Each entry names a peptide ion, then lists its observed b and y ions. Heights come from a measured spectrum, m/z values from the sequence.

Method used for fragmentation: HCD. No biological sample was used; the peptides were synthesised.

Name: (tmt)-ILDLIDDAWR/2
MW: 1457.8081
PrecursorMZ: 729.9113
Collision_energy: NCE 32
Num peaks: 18
175.119 37 y1
343.254 46 b1
361.198 4 y2
432.235 100 y3
456.338 19 b2
547.262 69 y4
571.365 79 b3
662.289 7 y5
684.449 23 b4
775.373 8 y6
797.533 15 b5
888.457 55 y7
912.560 55 b6
1003.484 20 y8
1027.587 77 b7
1098.624 39 b8
1116.568 48 y9
1284.704 11 b9

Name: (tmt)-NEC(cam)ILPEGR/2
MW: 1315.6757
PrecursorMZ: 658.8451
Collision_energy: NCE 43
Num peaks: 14
175.119 52 y1
232.140 97 y2
344.213 27 b1
361.183 4 y3
458.236 42 y4
473.256 36 b2
571.320 16 y5
633.286 100 b3
684.404 5 y6
746.370 50 b4
844.435 20 y7
859.455 26 b5
973.477 7 y8
1085.550 2 b7

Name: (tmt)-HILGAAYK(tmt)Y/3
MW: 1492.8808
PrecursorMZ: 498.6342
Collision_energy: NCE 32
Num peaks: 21
182.081 21 y1
184.118 3 b1++
240.660 8 b2++
297.202 8 b3++
325.713 89 b4++
351.705 3 y3++
361.232 47 b5++
367.229 100 b1
396.750 18 b6++
480.313 79 b2
539.339 95 y2
593.397 22 b3
650.419 35 b4
656.911 5 b8++
702.402 79 y3
721.456 40 b5
773.440 42 y4
792.493 34 b6
844.477 8 y5
901.498 49 y6
1014.582 2 y7

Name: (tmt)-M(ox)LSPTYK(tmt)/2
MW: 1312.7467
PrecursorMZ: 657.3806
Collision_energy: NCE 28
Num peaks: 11
369.223 3 y4++
376.276 51 y1
377.206 83 b1
490.290 45 b2
539.339 20 y2
577.322 82 b3
640.387 5 y3
737.440 100 y4
775.422 5 b5
824.472 44 y5
937.556 31 y6

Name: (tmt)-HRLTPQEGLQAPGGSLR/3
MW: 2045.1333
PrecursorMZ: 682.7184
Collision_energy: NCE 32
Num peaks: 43
175.119 30 y1
262.169 5 b2++
288.203 2 y2
293.669 28 y6++
318.711 2 b3++
329.188 3 y7++
367.229 3 b1
369.235 10 b4++
375.235 1 y3
417.761 3 b5++
432.257 4 y4
481.790 17 b6++
489.278 12 y5
523.330 2 b2
546.312 36 b7++
574.822 48 b8++
586.331 100 y6
631.364 42 b9++
636.414 1 b3
655.347 8 y13++
657.368 54 y7
695.394 98 b10++
730.912 65 b11++
737.462 8 b4
785.426 40 y8
807.949 4 b13++
836.460 4 b14++
840.463 4 y16++
879.976 9 b15++
898.510 8 y9
936.518 12 b16++
955.532 30 y10
962.573 3 b6
1084.575 11 y11
1091.616 4 b7
1148.637 7 b8
1212.633 2 y12
1261.721 7 b9
1309.686 9 y13
1389.780 2 b10
1410.734 1 y14
1460.817 4 b11
1523.818 1 y15

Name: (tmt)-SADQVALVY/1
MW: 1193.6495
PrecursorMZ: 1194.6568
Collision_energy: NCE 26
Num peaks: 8
317.202 2 b1
388.239 3 b2
503.266 33 b3
631.325 23 b4
730.393 46 b5
801.430 60 b6
914.514 92 b7
1013.583 100 b8

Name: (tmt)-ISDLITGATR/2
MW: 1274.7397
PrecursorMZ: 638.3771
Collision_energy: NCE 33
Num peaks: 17
175.119 45 y1
276.167 5 y2
343.254 44 b1
404.225 5 y4
430.286 12 b2
505.273 10 y5
545.313 100 b3
618.357 11 y6
658.397 34 b4
731.441 81 y7
771.481 37 b5
846.468 13 y8
872.529 16 b6
929.551 10 b7
933.500 52 y9
1000.588 15 b8
1101.635 9 b9

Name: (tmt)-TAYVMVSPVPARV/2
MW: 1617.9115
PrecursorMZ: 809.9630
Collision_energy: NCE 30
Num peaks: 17
331.218 58 b1
402.255 61 b2
442.277 32 y4
565.318 64 b3
638.398 44 y6
664.387 68 b4
725.430 62 y7
751.424 100 b12++
795.427 65 b5
824.499 36 y8
894.496 62 b6
955.539 62 y9
981.528 56 b7
1054.608 48 y10
1177.649 53 b9
1217.671 40 y11
1288.708 38 y12

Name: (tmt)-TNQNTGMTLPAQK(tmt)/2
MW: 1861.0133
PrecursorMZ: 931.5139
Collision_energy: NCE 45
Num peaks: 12
331.218 86 b1
376.276 100 y1
445.261 74 b2
504.334 37 y2
573.319 57 b3
575.371 19 y3
672.424 82 y4
687.362 66 b4
788.410 31 b5
845.431 78 b6
976.472 29 b7
1077.520 15 b8

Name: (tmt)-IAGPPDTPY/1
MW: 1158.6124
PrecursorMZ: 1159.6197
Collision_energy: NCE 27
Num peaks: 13
279.134 2 y2
343.254 13 b1
380.182 1 y3
414.291 22 b2
471.313 23 b3
568.366 8 b4
592.261 2 y5
689.314 44 y6
746.336 10 y7
780.445 100 b6
817.373 9 y8
881.493 68 b7
978.546 2 b8

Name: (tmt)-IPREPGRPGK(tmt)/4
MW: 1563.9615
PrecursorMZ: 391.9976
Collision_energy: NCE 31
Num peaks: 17
265.679 26 y3++
280.847 6 y6+++
298.708 20 b3++
343.254 41 b1
345.880 31 b7+++
363.229 25 b4++
372.240 11 y5++
376.276 38 y1
378.231 3 b8+++
397.238 4 b9+++
408.245 19 y9+++
420.766 100 y6++
433.297 27 y2
440.266 16 b6++
485.288 24 y7++
518.317 4 b7++
530.350 45 y3

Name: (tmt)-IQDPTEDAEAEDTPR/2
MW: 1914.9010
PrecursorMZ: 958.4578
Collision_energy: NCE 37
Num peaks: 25
175.119 14 y1
272.172 17 y2
343.254 32 b1
373.219 49 y3
471.313 24 b2
488.246 10 y4
586.340 100 b3
617.289 1 y5
683.393 1 b4
688.326 15 y6
784.440 4 b5
817.369 3 y7
888.406 39 y8
913.483 6 b6
1003.433 8 y9
1028.510 18 b7
1099.547 6 b8
1132.475 3 y10
1228.589 8 b9
1233.523 2 y11
1299.627 3 b10
1330.576 74 y12
1445.603 4 y13
1543.696 9 b12
1573.661 4 y14

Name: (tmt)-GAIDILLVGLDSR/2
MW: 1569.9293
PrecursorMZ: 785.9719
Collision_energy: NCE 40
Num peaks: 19
175.119 12 y1
262.151 100 y2
287.192 10 b1
358.229 19 b2
377.178 3 y3
471.313 7 b3
547.283 4 y5
586.340 45 b4
646.352 3 y6
699.424 20 b5
759.436 3 y7
812.508 20 b6
872.520 2 y8
925.592 8 b7
985.604 10 y9
1024.660 2 b8
1081.682 1 b9
1100.631 3 y10
1213.715 1 y11